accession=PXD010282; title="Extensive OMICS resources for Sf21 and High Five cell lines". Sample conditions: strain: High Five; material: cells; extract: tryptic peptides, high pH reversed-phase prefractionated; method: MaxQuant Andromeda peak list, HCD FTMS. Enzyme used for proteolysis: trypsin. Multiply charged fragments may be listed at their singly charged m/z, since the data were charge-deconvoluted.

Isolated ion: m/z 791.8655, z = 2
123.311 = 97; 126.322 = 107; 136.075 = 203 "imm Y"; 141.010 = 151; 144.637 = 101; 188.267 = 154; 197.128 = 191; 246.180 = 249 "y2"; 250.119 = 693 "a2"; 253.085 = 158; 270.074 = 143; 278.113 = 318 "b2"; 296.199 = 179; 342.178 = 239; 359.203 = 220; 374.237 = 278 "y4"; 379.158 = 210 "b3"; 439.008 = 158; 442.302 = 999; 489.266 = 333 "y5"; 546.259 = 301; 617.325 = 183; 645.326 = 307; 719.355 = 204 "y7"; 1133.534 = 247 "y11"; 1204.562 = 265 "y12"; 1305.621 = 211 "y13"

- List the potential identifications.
  NYTADEVATEN(deam)GAVK
Est. probability: 98%

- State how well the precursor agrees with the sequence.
  That is an error of +0.4 ppm, since the calculated m/z is 791.8652.

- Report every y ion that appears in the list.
  y2, y4, y5, y7, y11, y12 and y13.

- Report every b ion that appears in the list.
  b2 and b3.